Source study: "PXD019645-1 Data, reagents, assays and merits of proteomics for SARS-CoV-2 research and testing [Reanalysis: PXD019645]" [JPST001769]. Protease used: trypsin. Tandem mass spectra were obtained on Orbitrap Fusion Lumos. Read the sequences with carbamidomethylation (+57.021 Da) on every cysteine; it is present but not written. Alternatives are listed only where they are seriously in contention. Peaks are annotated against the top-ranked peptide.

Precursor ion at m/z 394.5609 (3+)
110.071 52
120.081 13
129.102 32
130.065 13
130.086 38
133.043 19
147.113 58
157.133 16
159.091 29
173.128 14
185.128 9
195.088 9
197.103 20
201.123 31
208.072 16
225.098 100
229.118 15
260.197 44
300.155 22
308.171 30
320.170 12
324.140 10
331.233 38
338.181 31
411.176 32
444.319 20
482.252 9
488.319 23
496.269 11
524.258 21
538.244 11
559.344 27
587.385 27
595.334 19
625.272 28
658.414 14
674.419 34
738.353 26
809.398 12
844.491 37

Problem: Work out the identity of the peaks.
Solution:
ion	m/z
y1	147.113
y2	260.197
y3	331.233
y4	444.319
y5	559.344
y6	658.414
y7	844.491
b2	201.123
b3	338.181
b4	524.258
b6	738.353
y1-18	129.102
y1-17	130.086
b3-18	320.170
a2	173.128
a4	496.269
IA-28 internal	157.133
IA internal	185.128
SH-28 internal	197.103
SH internal	225.098
DI internal	229.118
DIA internal	300.155
SHW internal	411.176
HWVD internal	538.244
immonium H	110.071
immonium W	159.091

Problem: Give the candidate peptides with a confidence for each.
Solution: LSHWVDIALK
Certainty: 99%

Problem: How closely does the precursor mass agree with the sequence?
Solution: The error is +0.4 ppm relative to the theoretical m/z of 394.5608.

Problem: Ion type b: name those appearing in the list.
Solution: b2, b3, b4 and b6.

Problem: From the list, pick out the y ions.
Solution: y1, y2, y3, y4, y5, y6 and y7.